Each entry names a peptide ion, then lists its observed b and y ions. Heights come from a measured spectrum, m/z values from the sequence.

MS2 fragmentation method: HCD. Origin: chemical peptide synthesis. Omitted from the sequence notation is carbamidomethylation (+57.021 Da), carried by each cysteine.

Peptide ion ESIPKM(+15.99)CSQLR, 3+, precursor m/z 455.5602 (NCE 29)
175.119 6 y_1
217.082 5 b_2
288.203 5 y_2
405.683 1 y_6++
416.262 7 y_3
469.731 22 y_7++
503.294 8 y_4
518.257 100 y_8++
574.799 6 y_9++
663.324 12 y_5
810.360 16 y_6
938.455 3 y_7
1035.507 1 y_8

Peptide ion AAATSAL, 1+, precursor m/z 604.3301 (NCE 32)
132.102 22 y_1
143.081 74 b_2
203.139 58 y_2
214.119 100 b_3
290.171 22 y_3
315.166 71 b_4
391.219 29 y_4
402.198 46 b_5
462.256 5 y_5
473.235 29 b_6

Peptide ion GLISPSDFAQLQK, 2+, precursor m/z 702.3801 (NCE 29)
147.113 6 y_1
171.113 17 b_2
275.171 5 y_2
284.197 27 b_3
371.229 23 b_4
388.255 7 y_3
516.314 8 y_4
517.269 69 y_9++
560.785 28 y_10++
587.351 9 y_5
617.327 2 y_11++
734.420 13 y_6
849.446 10 y_7
936.479 19 y_8
1016.505 3 b_10
1033.531 100 y_9
1120.563 65 y_10
1233.647 6 y_11

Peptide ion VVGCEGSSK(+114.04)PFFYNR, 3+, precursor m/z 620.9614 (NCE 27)
175.119 6 y_1
199.144 22 b_2
256.166 3 b_3
289.162 5 y_2
422.211 23 y_6++
452.225 13 y_3
543.280 5 y_7++
545.239 3 b_5
586.796 2 y_8++
599.294 19 y_4
630.312 3 y_9++
658.823 7 y_10++
689.292 2 b_7
723.344 7 y_11++
746.362 13 y_5
776.324 2 b_8
803.359 7 y_12++
831.870 69 y_13++
843.415 100 y_6
881.404 17 y_14++
1018.462 5 b_9
1085.553 5 y_7
1172.585 5 y_8
1259.617 2 y_9
1316.638 6 y_10
1445.681 2 y_11

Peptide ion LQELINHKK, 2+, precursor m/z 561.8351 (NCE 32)
147.113 16 y_1
242.150 70 b_2
275.208 10 y_2
371.193 29 b_3
412.267 11 y_3
441.264 6 y_7++
484.277 8 b_4
488.782 3 b_8++
505.293 24 y_8++
526.310 23 y_4
639.394 27 y_5
752.478 31 y_6
848.462 4 b_7
881.520 100 y_7
976.557 6 b_8
1009.579 5 y_8

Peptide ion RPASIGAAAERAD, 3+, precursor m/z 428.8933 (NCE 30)
134.045 4 y_1
205.082 1 y_2
254.161 4 b_2
281.135 7 y_5++
291.672 11 b_6++
316.654 7 y_6++
325.198 3 b_3
327.190 11 b_7++
361.183 14 y_3
362.709 3 b_8++
412.230 43 b_4
490.226 54 y_4
525.314 15 b_5
540.799 3 b_11++
561.263 100 y_5
576.318 1 b_12++
582.336 68 b_6
632.300 65 y_6
653.373 53 b_7
703.337 12 y_7
724.410 13 b_8
760.358 21 y_8

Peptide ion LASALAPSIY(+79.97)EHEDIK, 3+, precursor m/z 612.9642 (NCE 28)
147.113 5 y_1
185.128 24 b_2
260.197 16 y_2
272.160 25 b_3
343.198 12 b_4
375.224 2 y_3
456.282 2 b_5
504.266 1 y_4
563.744 3 y_8++
607.260 6 y_9++
641.325 3 y_5
655.787 100 y_10++
691.305 32 y_11++
747.847 7 y_12++
770.368 3 y_6
783.366 2 y_13++
826.882 7 y_14++
862.401 2 y_15++
1013.398 10 y_7
1126.482 4 y_8
1213.514 9 y_9
1310.566 29 y_10
1381.604 3 y_11

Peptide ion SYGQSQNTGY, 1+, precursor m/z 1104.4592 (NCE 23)
251.103 2 b_2
436.183 13 b_4
454.193 9 y_4
523.215 10 b_5
582.252 34 y_5
651.273 57 b_6
669.284 53 y_6
765.316 60 b_7
797.342 10 y_7
854.364 77 y_8
866.364 100 b_8
923.385 32 b_9
1017.427 4 y_9

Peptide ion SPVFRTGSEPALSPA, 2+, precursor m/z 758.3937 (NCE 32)
185.092 13 b_2
187.108 100 y_2
274.140 27 y_3
284.160 3 b_3
481.241 5 b_9++
529.767 9 b_10++
555.314 3 y_6
565.285 13 b_11++
587.330 3 b_5
621.828 3 b_12++
665.344 3 b_13++
745.399 2 b_7
832.431 2 b_8
961.474 26 b_9
1129.564 16 b_11
1232.627 1 y_12
1242.648 16 b_12
1329.680 28 b_13

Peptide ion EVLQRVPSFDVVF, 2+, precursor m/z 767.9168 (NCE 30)
166.086 16 y_1
229.118 23 b_2
265.155 48 y_2
342.202 6 b_3
411.745 2 b_7++
470.261 2 b_4
528.795 3 b_9++
586.309 68 b_10++
626.362 19 b_5
635.843 31 b_11++
685.377 2 b_12++
725.430 60 b_6
810.403 5 y_7
822.483 2 b_7
909.515 5 b_8
1056.584 7 b_9
1065.573 3 y_9
1171.611 100 b_10
1193.631 6 y_10
1270.679 65 b_11
1306.715 6 y_11
1369.747 5 b_12

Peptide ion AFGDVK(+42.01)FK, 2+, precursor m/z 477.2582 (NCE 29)
147.113 5 y_1
219.113 20 b_2
276.134 3 b_3
294.181 12 y_2
391.161 2 b_4
441.740 10 y_7++
464.287 16 y_3
563.355 16 y_4
678.382 10 y_5
735.404 100 y_6
882.472 6 y_7

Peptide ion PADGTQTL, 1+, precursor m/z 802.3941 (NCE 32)
132.102 12 y_1
169.097 28 b_2
233.150 6 y_2
284.124 100 b_3
341.146 59 b_4
361.208 17 y_3
442.193 61 b_5
570.252 73 b_6
671.299 44 b_7
705.341 8 y_7

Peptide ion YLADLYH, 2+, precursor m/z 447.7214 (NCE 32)
156.077 100 y_1
277.155 13 b_2
319.140 39 y_2
432.224 12 y_3
463.219 4 b_4
547.251 10 y_4
576.303 1 b_5
618.288 42 y_5
731.372 11 y_6